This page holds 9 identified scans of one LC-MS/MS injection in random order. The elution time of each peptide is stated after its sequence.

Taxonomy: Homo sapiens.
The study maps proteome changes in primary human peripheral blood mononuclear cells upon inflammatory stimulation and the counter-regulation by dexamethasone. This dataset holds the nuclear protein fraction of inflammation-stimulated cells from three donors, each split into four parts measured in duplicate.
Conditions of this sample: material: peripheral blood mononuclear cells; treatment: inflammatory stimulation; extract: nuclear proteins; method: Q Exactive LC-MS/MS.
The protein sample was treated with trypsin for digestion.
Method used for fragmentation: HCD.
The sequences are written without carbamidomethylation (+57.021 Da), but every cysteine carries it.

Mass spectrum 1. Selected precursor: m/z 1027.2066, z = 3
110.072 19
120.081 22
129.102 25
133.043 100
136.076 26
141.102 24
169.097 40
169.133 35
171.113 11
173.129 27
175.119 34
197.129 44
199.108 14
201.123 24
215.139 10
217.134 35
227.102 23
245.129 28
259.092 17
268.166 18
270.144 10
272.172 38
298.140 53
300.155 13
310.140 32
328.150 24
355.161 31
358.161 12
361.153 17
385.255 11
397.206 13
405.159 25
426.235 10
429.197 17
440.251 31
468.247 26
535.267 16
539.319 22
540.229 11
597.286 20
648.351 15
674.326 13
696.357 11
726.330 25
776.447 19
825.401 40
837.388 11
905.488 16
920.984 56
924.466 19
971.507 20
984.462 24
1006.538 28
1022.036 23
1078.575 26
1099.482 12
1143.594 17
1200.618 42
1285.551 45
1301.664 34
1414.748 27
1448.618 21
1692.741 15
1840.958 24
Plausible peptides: {"VPAEGLEEVLTTPETVLTGHTEKICSLR": "firm"}
Ions assigned:
Imm-H 110.072
Imm-C(cam) 133.043
a(2) 169.133
y(1) 175.119
b(2) 197.129
b(3) 268.166
PAE internal 298.140
EGL internal 300.155
TPE-H2O internal 310.140
TPE internal 328.150
PAEG internal 355.161
EEV internal 358.161
ICS internal 361.153
b(4) 397.206
EGLE internal 429.197
PAEGL internal 468.247
y(4) 535.267
PAEGLE internal 597.286
y(5) 648.351
b(7) 696.357
y(6) 776.447
b(8) 825.401
y(7) 905.488
y(16)++ 920.984
b(9) 924.466
y(17)++ 971.507
y(8) 1006.538
y(18)++ 1022.036
y(19)++ 1078.575
y(9) 1143.594
y(10) 1200.618
y(11) 1301.664
y(12) 1414.748
y(16) 1840.958
RT (min): 185.5

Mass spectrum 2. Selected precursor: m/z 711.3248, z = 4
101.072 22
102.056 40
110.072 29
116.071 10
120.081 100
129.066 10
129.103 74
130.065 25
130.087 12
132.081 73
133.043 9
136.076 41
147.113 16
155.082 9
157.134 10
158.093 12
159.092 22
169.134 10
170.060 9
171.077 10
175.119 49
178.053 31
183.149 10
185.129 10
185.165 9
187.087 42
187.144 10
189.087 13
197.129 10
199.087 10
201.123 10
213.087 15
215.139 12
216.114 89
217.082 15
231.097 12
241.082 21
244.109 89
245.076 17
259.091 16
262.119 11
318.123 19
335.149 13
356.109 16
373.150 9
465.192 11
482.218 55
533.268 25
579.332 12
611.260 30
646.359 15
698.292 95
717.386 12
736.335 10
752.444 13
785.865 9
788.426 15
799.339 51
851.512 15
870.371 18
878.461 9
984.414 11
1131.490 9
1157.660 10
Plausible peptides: {"GWEEDEDPERKGAIVFNATSEFCR": "firm"}
Ions assigned:
GA-CO internal 101.072
Imm-E 102.056
Imm-F 120.081
GA internal 129.066
Imm-C(cam) 133.043
AI-CO internal 157.134
y(1)-NH3 158.093
Imm-W 159.092
TS-H2O internal 171.077
y(1) 175.119
AI internal 185.129
TS internal 189.087
DP internal 213.087
a(2) 216.114
SE internal 217.082
EE-CO internal 231.097
EE-H2O internal 241.082
b(2) 244.109
ED internal 245.076
EE internal 259.091
FN internal 262.119
y(2)-NH3 318.123
y(2) 335.149
b(3) 373.150
y(3)-NH3 465.192
y(3) 482.218
y(4) 611.260
y(5) 698.292
y(6) 799.339
y(7) 870.371
y(15)++ 878.461
y(8) 984.414
y(9) 1131.490
RT (min): 127.7

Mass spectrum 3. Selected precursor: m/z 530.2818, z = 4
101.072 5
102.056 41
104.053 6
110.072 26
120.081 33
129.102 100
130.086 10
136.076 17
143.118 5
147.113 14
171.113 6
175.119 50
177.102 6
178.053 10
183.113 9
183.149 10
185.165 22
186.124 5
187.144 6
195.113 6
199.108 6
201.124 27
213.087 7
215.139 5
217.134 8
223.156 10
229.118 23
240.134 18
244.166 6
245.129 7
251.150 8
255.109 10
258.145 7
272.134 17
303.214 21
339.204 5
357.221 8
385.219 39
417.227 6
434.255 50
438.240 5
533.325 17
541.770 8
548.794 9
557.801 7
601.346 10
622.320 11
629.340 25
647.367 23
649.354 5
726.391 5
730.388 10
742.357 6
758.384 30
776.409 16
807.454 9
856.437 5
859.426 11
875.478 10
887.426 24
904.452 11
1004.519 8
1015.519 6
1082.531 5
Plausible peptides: {"DRLPFEEKVEVENVMKR": "firm"}
Ions assigned:
Imm-E 102.056
Imm-M 104.053
Imm-F 120.081
y(1) 175.119
VE-CO internal 201.124
PF-CO internal 217.134
VE internal 229.118
EK-H2O internal 240.134
PF internal 245.129
b(2)-NH3 255.109
EK internal 258.145
b(2) 272.134
y(2) 303.214
a(3) 357.221
b(3) 385.219
y(3)-NH3 417.227
y(3) 434.255
y(7)++ 438.240
y(4) 533.325
b(9)-H2O++ 548.794
b(9)++ 557.801
a(5) 601.346
b(10)++ 622.320
b(5) 629.340
y(5) 647.367
a(6) 730.388
b(6) 758.384
y(6) 776.409
a(7) 859.426
y(7) 875.478
b(7) 887.426
y(8) 1004.519
b(8) 1015.519
RT (min): 87.0

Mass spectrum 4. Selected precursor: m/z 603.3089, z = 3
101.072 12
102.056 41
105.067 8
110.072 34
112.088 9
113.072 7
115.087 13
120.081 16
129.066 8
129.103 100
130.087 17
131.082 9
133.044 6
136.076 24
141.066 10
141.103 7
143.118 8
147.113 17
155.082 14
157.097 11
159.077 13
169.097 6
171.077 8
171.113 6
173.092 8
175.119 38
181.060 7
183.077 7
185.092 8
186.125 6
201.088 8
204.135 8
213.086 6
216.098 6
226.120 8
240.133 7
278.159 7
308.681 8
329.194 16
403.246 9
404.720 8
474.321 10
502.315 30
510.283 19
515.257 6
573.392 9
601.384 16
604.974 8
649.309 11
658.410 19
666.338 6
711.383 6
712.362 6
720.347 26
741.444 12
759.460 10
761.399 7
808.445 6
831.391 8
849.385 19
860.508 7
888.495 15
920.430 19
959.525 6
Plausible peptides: {"RVFVVGTEAEACREGK": "firm"}
Ions assigned:
Imm-E 102.056
Imm-R-NH3 112.088
Imm-F 120.081
y(1)-H2O 129.103
y(1)-NH3 130.087
Imm-C(cam) 133.044
y(1) 147.113
y(2)-H2O 186.125
y(2) 204.135
b(3) 403.246
a(4) 474.321
b(4) 502.315
a(5) 573.392
b(5) 601.384
y(5) 649.309
b(6) 658.410
y(6) 720.347
b(7)-H2O 741.444
b(7) 759.460
y(7) 849.385
b(8) 888.495
y(8) 920.430
b(9) 959.525
RT (min): 12.4

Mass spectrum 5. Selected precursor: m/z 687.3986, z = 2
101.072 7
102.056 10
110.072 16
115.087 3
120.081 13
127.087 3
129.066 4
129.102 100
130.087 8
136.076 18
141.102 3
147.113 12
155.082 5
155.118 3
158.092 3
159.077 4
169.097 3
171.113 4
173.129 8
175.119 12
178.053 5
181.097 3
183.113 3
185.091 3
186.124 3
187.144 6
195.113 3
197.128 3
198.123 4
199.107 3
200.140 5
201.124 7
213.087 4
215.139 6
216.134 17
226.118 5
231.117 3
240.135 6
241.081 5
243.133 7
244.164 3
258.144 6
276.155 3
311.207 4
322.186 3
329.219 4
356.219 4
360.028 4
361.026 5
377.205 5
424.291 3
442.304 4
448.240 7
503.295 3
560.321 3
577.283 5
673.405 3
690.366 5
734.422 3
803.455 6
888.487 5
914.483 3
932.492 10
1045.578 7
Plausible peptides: {"LSKIELLEATEK": "firm"}
Ions assigned:
Imm-E 102.056
y(1)-H2O 129.102
y(1)-NH3 130.087
y(1) 147.113
a(2) 173.129
b(2)-H2O 183.113
b(2) 201.124
y(2)-H2O 258.144
y(2) 276.155
b(3)-H2O 311.207
b(3) 329.219
IEL internal 356.219
y(3) 377.205
b(4)-H2O 424.291
b(4) 442.304
y(4) 448.240
y(5) 577.283
y(6) 690.366
y(7) 803.455
y(8)-H2O 914.483
y(8) 932.492
y(9) 1045.578
RT (min): 61.6

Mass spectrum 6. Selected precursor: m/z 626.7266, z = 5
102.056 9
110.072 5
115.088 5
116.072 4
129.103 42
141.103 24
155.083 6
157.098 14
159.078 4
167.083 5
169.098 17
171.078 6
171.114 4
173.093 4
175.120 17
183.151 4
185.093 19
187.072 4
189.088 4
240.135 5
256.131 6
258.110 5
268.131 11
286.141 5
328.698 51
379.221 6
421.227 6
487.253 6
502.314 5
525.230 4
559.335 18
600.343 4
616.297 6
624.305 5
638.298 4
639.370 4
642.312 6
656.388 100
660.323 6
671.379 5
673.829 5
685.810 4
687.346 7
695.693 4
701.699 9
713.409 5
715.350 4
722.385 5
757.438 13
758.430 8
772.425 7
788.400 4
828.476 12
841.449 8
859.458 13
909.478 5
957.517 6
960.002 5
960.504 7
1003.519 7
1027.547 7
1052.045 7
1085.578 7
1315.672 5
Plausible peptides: {"KKEVDATSPAPSTSSTVKTEGAEATPGAQKR": "firm"}
Ions assigned:
Imm-E 102.056
b(2)++ 129.103
PA-CO internal 141.103
PG internal 155.083
SP-CO internal 157.098
DA-CO internal 159.078
SP-H2O internal 167.083
PA internal 169.098
TS-H2O internal 171.078
AT internal 173.093
y(1) 175.120
SP internal 185.093
DA internal 187.072
TS internal 189.088
SPA internal 256.131
EGA internal 258.110
VDA internal 286.141
y(6)++ 328.698
y(7)++ 379.221
b(8)-H2O++ 421.227
y(4) 502.314
y(5) 559.335
b(5) 600.343
y(6) 656.388
b(6) 671.379
y(21)+++ 701.699
y(14)++ 722.385
y(7) 757.438
b(7) 772.425
y(8) 828.476
b(8)-H2O 841.449
b(8) 859.458
y(18)++ 909.478
y(9) 957.517
y(19)++ 960.002
y(19)++ iso1 960.504
y(20)++ 1003.519
b(10) 1027.547
y(21)++ 1052.045
y(11) 1085.578
y(13) 1315.672
RT (min): 5.2

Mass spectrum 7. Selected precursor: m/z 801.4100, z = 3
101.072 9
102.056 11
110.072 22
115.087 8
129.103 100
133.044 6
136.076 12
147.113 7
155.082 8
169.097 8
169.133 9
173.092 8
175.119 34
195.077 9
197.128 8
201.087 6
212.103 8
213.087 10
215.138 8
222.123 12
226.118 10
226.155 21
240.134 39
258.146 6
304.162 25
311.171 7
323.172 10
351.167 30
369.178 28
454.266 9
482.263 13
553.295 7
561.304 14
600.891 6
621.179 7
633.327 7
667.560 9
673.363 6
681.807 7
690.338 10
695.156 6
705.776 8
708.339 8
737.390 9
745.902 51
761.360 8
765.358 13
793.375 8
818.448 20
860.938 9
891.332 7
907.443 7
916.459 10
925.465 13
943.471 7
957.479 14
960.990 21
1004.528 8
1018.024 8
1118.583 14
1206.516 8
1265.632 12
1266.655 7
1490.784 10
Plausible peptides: {"(pyro)-QKELAETEPKFNSVKEKEER": "firm"}
Ions assigned:
Imm-Q 101.072
Imm-E 102.056
AE-CO internal 173.092
y(1) 175.119
AE internal 201.087
b(2)-H2O 222.123
PK internal 226.155
b(2) 240.134
KE internal 258.146
y(2) 304.162
b(3)-H2O 351.167
b(3) 369.178
a(4) 454.266
b(4) 482.263
b(5) 553.295
y(4) 561.304
y(10)++ 633.327
PKFNSV internal 673.363
y(5) 690.338
y(12)-NH3++ 737.390
y(12)++ 745.902
y(6) 818.448
y(14)++ 860.938
y(15)-H2O++ 916.459
y(15)++ 925.465
y(16)++ 960.990
y(8) 1004.528
y(9) 1118.583
y(10) 1265.632
b(11)-H2O 1266.655
y(12) 1490.784
RT (min): 21.6

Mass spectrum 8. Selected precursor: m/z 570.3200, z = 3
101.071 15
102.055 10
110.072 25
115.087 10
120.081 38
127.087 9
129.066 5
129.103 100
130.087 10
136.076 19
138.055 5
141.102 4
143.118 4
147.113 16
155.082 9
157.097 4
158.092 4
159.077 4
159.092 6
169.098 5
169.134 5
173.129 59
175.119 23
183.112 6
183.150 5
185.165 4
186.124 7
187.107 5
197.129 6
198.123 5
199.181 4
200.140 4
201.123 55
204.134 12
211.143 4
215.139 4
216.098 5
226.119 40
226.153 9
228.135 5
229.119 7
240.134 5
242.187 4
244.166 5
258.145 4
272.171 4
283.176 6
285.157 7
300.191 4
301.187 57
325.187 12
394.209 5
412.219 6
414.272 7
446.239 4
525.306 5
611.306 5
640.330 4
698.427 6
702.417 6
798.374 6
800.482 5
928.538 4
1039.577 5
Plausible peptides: {"SLVPQVSQATGVQLPGK": "good"}
Ions assigned:
Imm-Q 101.071
y(1)-H2O 129.103
y(1)-NH3 130.087
y(1) 147.113
a(2) 173.129
b(2)-H2O 183.112
y(2)-H2O 186.124
y(2)-NH3 187.107
b(2) 201.123
y(2) 204.134
TGV-H2O internal 240.134
TGV internal 258.145
y(3)-H2O 283.176
GVQ internal 285.157
b(3) 300.191
y(3) 301.187
VPQ internal 325.187
PQVS internal 412.219
y(4) 414.272
b(5) 525.306
y(7) 698.427
RT (min): 122.7

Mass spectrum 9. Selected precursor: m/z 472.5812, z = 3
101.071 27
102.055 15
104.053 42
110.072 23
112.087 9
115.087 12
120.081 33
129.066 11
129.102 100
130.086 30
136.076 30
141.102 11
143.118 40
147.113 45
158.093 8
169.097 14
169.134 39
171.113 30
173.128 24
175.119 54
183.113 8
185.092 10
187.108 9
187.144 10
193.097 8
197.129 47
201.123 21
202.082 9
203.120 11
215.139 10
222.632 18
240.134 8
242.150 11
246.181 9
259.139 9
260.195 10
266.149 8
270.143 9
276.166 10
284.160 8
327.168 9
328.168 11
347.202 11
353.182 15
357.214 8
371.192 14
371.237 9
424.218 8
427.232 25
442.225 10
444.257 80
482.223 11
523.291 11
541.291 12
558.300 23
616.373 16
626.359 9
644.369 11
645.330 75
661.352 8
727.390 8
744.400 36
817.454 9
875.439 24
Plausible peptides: {"VASSPVMVSNPATR": "firm"}
Ions assigned:
Imm-M 104.053
Imm-R-NH3 112.087
PA-CO internal 141.102
a(2) 143.118
y(1)-NH3 158.093
PA internal 169.097
PV-CO internal 169.134
b(2) 171.113
y(1) 175.119
SP internal 185.092
VS internal 187.108
PV internal 197.129
SN internal 202.082
y(4)++ 222.632
b(3)-H2O 240.134
y(2)-NH3 259.139
SPV-H2O internal 266.149
PAT internal 270.143
y(2) 276.166
SPV internal 284.160
b(4)-H2O 327.168
PVM internal 328.168
y(3) 347.202
SSPV internal 371.192
b(5)-H2O 424.218
y(4)-NH3 427.232
b(5) 442.225
y(4) 444.257
b(6)-H2O 523.291
b(6) 541.291
y(5) 558.300
y(6) 645.330
y(7) 744.400
y(8) 875.439
RT (min): 38.7